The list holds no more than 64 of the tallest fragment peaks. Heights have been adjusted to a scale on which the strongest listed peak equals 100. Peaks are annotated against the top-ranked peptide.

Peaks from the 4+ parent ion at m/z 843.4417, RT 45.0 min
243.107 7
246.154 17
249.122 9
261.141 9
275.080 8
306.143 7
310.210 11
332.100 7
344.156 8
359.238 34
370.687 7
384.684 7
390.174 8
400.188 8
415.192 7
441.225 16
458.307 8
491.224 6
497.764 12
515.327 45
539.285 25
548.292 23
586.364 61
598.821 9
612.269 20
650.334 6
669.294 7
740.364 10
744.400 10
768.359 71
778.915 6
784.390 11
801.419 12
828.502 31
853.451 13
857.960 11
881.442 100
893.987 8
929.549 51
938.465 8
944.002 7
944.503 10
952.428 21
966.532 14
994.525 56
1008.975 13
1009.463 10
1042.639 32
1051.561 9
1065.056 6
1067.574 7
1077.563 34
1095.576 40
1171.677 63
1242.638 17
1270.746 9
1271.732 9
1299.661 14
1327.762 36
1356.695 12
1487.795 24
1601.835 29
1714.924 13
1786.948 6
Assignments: y2 +AR (246.154), y3 +L (359.238), y4 +V (458.307), y5 +G (515.327), y6 +A (586.364), y7 +K[+114.0317] (828.502), y8 +T (929.549), y9 +L (1042.639), y10 +E (1171.677), y11 +V (1270.746), y12 +G (1327.762), y13 +C[+57.0215] (1487.795), y13²⁺ (744.400), y14 +N (1601.835), y14²⁺ (801.419), y15 +L (1714.924), y15²⁺ (857.960), y17²⁺ +TA (944.002), y20²⁺ +GGQ (1065.056), b3 +NER (400.188), b5 +PD (612.269), b6 +G (669.294), b7 +V (768.359), b7²⁺ (384.684), b8 +L (881.442), b8²⁺ (441.225), b9 +L (994.525), b9²⁺ (497.764), b10 +T (1095.576), b10²⁺ (548.292), b11 +F (1242.638), b12 +G (1299.661), b12²⁺ (650.334), b13 +G (1356.695), b10-H2O (1077.563), b10-H2O²⁺ (539.285), b15-H2O²⁺ (784.390), a7 (740.364), a8 (853.451), a9 (966.532), a10 (1067.574), int(GGQ) (243.107), int(TF) (249.122), int(NC[+57.0215]) (275.080), int(TFG) (306.143), int(NC[+57.0215]G) (332.100), int(GGQT) (344.156), int(FGGQ) (390.174), y17²⁺ iso1 (944.503)
Possible identities:
1. NERPDGVLLTFGGQTALNC[+57.0215]GVELTK[+114.0317]AGVLAR (medium, 70%)
2. none of these (very low, 30%)
Measured neutral mass: 3369.738 Da

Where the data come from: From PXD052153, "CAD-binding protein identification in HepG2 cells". The specimen is from Homo sapiens. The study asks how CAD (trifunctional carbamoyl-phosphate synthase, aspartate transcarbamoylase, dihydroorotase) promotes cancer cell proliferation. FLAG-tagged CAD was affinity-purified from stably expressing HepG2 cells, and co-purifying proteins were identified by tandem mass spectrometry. Experimental condition: strain: HepG2; material: cell lysate; genotype: stable expression of FLAG-tagged CAD; treatment: pull-down with bait FLAG-CAD; extract: anti-FLAG M2 affinity purification, on-bead tryptic digest. The peptides result from digestion with trypsin. Spectra from Q Exactive, fragmentation method HCD.